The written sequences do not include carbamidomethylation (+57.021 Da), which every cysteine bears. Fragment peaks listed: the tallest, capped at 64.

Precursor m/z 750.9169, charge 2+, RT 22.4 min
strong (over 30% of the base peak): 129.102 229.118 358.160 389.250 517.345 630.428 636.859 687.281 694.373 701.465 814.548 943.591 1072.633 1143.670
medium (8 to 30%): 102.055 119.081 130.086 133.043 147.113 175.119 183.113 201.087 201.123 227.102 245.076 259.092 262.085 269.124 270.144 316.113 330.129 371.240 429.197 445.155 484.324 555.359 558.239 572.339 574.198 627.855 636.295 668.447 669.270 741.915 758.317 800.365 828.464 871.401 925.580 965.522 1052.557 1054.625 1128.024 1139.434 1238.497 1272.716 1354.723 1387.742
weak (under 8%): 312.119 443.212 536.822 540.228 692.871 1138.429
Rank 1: LDEAEQ[Deamidated]LALKGGKK - 0.50 or LDEAEQ[Deamidated]IALKGGKK - 0.50
Leucine and isoleucine cannot be told apart here.
Measured neutral mass: 1499.819 Da
Ion assignments (top candidate): 102.055 is immonium E; 129.102 is y1-H2O; 130.086 is y1-NH3; 147.113 is y1; 201.087 is int. EA; 201.123 is a2; 229.118 is b2; 245.076 is int. DE; 259.092 is int. EQ[Deamidated]; 312.119 is int. EAE-H2O; 316.113 is int. DEA; 330.129 is int. EAE; 358.160 is b3; 371.240 is y4-H2O; 389.250 is y4; 429.197 is b4; 443.212 is int. AEQ[Deamidated]L; 445.155 is int. DEAE; 517.345 is y5; 536.822 is y10(2+); 540.228 is b5-H2O; 558.239 is b5; 572.339 is y11(2+); 627.855 is y12-H2O(2+); 630.428 is y6; 636.859 is y12(2+); 669.270 is b6-H2O; 687.281 is b6; 694.373 is y13(2+); 701.465 is y7; 741.915 is precursor-H2O(2+); 800.365 is b7; 814.548 is y8; 871.401 is b8; 943.591 is y9; 1054.625 is y10-H2O; 1072.633 is y10; 1143.670 is y11; 1272.716 is y12; 1354.723 is b13; 1387.742 is y13

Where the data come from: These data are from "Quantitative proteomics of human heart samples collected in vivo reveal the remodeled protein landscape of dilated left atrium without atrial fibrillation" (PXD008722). Organism(s): Homo sapiens. For digestion, trypsin was used. These are HCD spectra acquired on Q Exactive.